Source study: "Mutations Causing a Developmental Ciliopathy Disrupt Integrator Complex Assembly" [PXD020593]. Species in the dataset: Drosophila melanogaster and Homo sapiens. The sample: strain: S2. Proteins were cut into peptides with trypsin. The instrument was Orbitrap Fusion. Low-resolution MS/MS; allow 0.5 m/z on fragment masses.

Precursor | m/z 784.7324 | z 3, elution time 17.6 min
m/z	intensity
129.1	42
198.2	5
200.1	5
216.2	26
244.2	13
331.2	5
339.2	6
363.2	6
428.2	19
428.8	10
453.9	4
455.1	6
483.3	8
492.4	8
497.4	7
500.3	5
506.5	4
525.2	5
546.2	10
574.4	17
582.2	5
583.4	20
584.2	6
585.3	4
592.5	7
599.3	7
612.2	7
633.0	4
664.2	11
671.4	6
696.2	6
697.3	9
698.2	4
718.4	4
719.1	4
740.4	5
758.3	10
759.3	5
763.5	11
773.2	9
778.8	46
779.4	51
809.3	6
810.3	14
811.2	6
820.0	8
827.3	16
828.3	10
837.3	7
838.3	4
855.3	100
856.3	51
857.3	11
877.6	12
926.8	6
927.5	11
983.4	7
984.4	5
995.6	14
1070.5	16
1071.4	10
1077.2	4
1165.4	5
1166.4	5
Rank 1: QAYHVDLPSATVSKPPDSQSPK (0.99)
Elemental formula: C103H162N28O35
Calculated monoisotopic mass: 2351.1757 Da
Protein match: LD41464p (Dmel\CG17002, Q7JQT8)
Residues: 237-258
Measured neutral mass: 2351.175 Da
Order taken from the database: Q1-A2, P8-S9, A10-V12, P16-D17, S18-S20, P21-K22
Labelled peaks: 855.3 (y8); 856.3 (y8 isotope); 778.8 (p-H2O+++); 129.1 (y1-H2O); 583.4 (b11-H2O++); 428.2 (y8++); 827.3 (b7); 1070.5 (y10); 995.6 (y19++); 810.3 (b7-NH3); 244.2 (y2); 877.6 (y17++); 664.2 (y19+++); 927.5 (y18++); 763.5 (y15++); 828.3 (b7 isotope); 546.2 (y5); 758.3 (y7); 1071.4 (y10 isotope); 697.3 (b6-NH3); 492.4 (y9++); 820.0 (y16++); 983.4 (y9); 599.3 (b5); 671.4 (y13++); 363.2 (b3); 809.3 (b7-H2O); 811.2 (b7-NH3 isotope); 696.2 (b6-H2O); 582.2 (b5-NH3); 759.3 (y7 isotope); 1166.4 (b11-NH3); 500.3 (b4); 1165.4 (b11-H2O); 200.1 (b2); 984.4 (y9 isotope); 698.2 (b6-NH3 isotope)